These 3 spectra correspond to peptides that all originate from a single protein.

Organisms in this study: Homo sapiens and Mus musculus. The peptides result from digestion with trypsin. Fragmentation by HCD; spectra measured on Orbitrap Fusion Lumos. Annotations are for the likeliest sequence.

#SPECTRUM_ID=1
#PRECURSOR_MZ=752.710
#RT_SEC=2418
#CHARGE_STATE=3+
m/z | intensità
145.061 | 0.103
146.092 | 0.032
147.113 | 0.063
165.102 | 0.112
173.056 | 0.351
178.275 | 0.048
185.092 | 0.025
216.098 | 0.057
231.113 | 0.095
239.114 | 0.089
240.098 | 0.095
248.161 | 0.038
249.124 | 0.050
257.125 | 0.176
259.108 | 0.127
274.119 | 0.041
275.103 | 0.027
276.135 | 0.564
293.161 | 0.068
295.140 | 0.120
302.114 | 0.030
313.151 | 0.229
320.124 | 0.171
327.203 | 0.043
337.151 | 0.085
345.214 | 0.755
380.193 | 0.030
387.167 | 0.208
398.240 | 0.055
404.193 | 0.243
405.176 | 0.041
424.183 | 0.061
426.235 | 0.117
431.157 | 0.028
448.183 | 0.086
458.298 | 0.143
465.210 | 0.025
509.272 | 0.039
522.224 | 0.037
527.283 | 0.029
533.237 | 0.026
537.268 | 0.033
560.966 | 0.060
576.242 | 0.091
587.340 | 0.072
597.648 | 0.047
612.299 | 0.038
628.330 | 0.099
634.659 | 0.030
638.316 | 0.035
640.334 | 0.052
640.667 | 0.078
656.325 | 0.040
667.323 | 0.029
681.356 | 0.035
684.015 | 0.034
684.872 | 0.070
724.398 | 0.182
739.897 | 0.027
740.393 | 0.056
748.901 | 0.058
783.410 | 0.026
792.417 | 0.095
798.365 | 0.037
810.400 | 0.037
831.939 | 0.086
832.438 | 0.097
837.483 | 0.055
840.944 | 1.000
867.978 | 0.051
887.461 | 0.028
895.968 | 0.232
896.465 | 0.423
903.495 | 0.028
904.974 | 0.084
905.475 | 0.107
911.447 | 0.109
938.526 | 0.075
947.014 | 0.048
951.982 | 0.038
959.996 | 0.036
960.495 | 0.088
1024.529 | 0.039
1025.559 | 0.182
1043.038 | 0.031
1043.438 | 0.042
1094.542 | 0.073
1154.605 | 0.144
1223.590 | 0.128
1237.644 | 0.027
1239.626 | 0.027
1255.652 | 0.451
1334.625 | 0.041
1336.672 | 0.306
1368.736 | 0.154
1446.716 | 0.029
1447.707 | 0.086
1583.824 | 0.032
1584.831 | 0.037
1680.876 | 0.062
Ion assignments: {"y15++": 840.944, "y3": 345.214, "int FQ": 276.135, "y11": 1255.652, "y16-NH3++": 896.465, "b1": 173.056, "int FQQ": 404.193, "y16-H2O++": 895.968, "int QPS": 313.151, "y9": 1025.559, "y6": 724.398, "int QQ": 257.125, "b2": 320.124, "y12": 1368.736, "y10": 1154.605, "y4": 458.298, "int QPS-H2O": 295.140, "int PSQI": 426.235, "y16++ isotope": 905.475, "a1": 145.061, "y11++": 628.330, "y15-NH3++": 832.438, "y14++": 792.417, "b4": 576.242, "y17-NH3++": 960.495, "y15-H2O++": 831.939, "b3": 448.183, "y16++": 904.974, "y8": 938.526, "y5": 587.340, "y12++": 684.872, "y1": 147.113, "y15": 1680.876, "y13++": 748.901, "int SQ": 216.098, "y13-NH3++": 740.393, "y7": 837.483, "y3-H2O": 327.203, "int PSQITE": 656.325, "y2": 248.161, "y14 isotope": 1584.831, "y17-H2O++": 959.996, "y14": 1583.824, "b2-H2O": 302.114, "int IHE": 380.193, "int PSQIT": 527.283, "b3-NH3": 431.157, "y13-H2O++": 739.897, "y11-H2O": 1237.644, "y14-H2O++": 783.410, "int PS": 185.092}
Proposed peptide: [+43.0058]-EFQQPSQITESTIHEIPTK
Certainty: 90%
Alternatives: none in contention

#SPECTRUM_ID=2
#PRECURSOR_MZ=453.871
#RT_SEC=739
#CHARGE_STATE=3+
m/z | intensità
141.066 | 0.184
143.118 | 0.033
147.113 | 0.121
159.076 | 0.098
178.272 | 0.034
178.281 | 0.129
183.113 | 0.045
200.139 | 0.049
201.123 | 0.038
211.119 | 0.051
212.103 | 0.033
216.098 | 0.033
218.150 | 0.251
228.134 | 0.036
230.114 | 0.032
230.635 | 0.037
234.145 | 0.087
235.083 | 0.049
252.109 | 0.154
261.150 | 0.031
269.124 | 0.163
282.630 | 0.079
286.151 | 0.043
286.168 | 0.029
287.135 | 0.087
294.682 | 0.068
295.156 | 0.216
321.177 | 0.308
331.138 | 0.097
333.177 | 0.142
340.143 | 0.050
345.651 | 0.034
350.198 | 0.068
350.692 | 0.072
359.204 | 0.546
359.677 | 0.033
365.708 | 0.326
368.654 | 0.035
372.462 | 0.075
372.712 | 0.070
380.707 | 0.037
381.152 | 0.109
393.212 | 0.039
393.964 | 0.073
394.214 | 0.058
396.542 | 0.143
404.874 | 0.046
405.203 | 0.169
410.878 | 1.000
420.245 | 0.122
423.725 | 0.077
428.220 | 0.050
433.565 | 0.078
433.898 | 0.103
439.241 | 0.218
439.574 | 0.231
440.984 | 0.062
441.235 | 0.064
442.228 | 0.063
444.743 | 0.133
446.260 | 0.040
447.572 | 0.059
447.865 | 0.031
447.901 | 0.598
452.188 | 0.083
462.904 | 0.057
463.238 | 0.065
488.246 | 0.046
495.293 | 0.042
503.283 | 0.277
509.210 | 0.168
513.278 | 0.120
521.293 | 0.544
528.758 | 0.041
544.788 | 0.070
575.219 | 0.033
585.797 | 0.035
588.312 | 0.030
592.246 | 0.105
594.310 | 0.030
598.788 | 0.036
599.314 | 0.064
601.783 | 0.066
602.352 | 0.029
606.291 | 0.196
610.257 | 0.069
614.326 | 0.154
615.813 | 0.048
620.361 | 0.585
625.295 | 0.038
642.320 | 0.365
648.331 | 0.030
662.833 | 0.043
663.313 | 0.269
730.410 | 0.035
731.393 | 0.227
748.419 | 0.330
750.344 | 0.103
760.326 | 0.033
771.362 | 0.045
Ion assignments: {"y5": 503.283, "y7": 663.313, "y2": 218.150, "y6": 606.291, "b5": 509.210, "b2": 252.109, "y3": 333.177, "y1": 147.113, "b3": 381.152, "b6-H2O": 592.246, "y8": 750.344, "b4": 452.188, "b6": 610.257, "b7-H2O++": 340.143, "y2-H2O": 200.139, "b2-NH3": 235.083, "y4": 446.260, "y2-NH3": 201.123, "b8-H2O++": 368.654, "precursor-H2O+++": 447.865}
Proposed peptide: NHEAGTSGCGIDAK
Certainty: 99%
Alternatives: none in contention

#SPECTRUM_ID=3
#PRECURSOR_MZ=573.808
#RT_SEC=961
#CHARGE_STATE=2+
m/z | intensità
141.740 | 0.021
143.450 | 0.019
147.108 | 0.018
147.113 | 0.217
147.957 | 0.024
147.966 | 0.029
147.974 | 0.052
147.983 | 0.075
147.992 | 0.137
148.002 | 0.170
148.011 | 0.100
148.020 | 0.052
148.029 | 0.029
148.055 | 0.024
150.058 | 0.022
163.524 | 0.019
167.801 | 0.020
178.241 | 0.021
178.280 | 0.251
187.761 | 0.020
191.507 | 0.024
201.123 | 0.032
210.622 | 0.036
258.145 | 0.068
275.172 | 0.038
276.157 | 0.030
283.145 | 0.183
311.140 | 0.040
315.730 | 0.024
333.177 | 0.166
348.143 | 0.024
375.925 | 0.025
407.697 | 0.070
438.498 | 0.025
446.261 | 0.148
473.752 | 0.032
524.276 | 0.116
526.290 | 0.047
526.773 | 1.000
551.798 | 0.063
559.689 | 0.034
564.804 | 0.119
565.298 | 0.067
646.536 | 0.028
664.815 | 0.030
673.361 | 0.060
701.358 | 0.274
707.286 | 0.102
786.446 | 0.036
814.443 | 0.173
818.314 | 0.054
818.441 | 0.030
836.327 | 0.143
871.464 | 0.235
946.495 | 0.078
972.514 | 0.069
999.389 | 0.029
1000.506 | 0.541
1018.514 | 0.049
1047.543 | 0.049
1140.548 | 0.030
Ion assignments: {"b9": 1000.506, "b6": 701.358, "b8": 871.464, "y1": 147.113, "b7": 814.443, "y3": 333.177, "y4": 446.261, "precursor-H2O++": 564.804, "y9++": 524.276, "y8": 946.495, "a9": 972.514, "y2-H2O": 258.145, "precursor-NH3++": 565.298, "a6": 673.361, "y9": 1047.543, "a7": 786.446, "y8++": 473.752, "b2": 201.123, "y7": 818.441, "y2": 276.157}
Proposed peptide: VTQRSEIGEK
Certainty: 99%
Alternatives: none in contention

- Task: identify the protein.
  Centrosomal protein of 170 kDa (CEP170, Q5SW79, Homo sapiens).